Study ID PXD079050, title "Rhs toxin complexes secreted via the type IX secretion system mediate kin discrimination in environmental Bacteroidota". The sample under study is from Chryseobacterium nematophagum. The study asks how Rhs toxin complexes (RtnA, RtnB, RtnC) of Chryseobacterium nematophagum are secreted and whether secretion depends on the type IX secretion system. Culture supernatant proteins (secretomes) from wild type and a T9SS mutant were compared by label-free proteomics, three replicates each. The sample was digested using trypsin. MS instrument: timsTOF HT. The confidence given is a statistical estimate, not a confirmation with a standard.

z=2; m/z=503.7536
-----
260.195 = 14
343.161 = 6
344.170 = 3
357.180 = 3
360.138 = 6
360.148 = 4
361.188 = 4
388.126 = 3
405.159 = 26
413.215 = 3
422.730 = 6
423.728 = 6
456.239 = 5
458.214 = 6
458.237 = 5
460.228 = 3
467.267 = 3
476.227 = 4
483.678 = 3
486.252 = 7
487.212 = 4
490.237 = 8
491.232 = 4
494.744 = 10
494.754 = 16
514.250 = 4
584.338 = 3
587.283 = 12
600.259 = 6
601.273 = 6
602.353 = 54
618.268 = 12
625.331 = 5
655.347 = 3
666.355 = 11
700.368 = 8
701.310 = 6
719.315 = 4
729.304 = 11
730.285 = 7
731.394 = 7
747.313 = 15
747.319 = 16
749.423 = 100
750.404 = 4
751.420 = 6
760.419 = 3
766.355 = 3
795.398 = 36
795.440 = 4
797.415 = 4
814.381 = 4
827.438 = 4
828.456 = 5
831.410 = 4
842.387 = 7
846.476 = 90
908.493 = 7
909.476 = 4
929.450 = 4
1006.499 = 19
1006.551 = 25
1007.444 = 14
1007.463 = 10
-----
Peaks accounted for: 260.195 = y2+ +LK, 602.353 = y5+ +VNE, 749.423 = y6+ +F, 846.476 = y7+ +P, 405.159 = b3+ +C(cam)PF, 618.268 = b5+ +VN, 747.313 = b6+ +E, 486.252 = y4-NH3+, 584.338 = y5-H2O+, 828.456 = y7-H2O+, 600.259 = b5-H2O+, 729.304 = b6-H2O+, 730.285 = b6-NH3+, 842.387 = b7-H2O+, 719.315 = a6+, 494.754 = precursor-H2O++, 1006.499 = precursor+, 343.161 = int(VNE), 361.188 = int(FVN), 458.237 = int(PFVN), 587.283 = int(PFVNE), 700.368 = int(PFVNEL)
Possible sequences:
1. C(cam)PFVNELK (very high, 99%)
Molecular formula: C45H71N11O13S; Monoisotopic mass: 1005.4954 Da; Intensity explained: 61%; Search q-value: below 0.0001; Stretches of unproven order: V4-N5, L7-K8